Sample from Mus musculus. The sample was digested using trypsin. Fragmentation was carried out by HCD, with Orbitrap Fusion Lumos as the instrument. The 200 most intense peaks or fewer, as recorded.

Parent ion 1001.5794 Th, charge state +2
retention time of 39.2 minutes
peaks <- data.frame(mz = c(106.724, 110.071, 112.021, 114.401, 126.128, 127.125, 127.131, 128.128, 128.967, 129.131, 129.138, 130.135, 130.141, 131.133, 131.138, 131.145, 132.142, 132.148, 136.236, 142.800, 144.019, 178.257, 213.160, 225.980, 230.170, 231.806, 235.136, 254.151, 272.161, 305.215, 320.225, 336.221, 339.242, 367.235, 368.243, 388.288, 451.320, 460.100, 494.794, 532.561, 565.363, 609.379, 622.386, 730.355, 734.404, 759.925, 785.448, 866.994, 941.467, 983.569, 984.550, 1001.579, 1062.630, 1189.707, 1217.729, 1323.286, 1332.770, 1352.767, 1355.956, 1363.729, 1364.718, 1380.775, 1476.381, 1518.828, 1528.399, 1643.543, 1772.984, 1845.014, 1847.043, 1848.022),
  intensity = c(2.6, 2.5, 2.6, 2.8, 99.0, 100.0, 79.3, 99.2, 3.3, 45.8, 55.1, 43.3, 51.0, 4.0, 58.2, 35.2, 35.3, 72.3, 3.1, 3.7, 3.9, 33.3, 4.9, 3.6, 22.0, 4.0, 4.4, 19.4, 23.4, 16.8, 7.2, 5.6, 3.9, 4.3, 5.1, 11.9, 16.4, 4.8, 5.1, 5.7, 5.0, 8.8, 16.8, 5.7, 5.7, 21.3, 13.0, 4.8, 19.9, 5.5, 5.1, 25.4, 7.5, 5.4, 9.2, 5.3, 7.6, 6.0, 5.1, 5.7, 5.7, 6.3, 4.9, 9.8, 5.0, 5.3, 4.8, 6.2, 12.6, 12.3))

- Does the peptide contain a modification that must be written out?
  Yes: a TMTpro tag on K9 and a TMTpro tag on K13.

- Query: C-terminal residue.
  K, that is, lysine.

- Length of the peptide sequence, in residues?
  Peptide length = 13 residues.

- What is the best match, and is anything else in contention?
  IGTLVGEDK(tmtpro)YGNK(tmtpro) (confident, 99%)

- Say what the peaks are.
  451.320 y(1)
565.363 y(2)
622.386 y(3)
785.448 y(4)
1332.770 y(6)
759.925 y(8)^2
272.161 b(3)
1380.775 b(10)
254.151 b(3)-H2O
367.235 b(4)-H2O
1352.767 a(10)
1001.579 prec^2
734.404 internal GEDK(tmtpro)
305.215 cleaved tag
126.128 reporter ion
127.125 reporter ion
127.131 reporter ion
128.128 reporter ion
129.131 reporter ion
129.138 reporter ion
130.135 reporter ion
130.141 reporter ion
131.133 reporter ion
131.138 reporter ion
131.145 reporter ion
132.142 reporter ion
132.148 reporter ion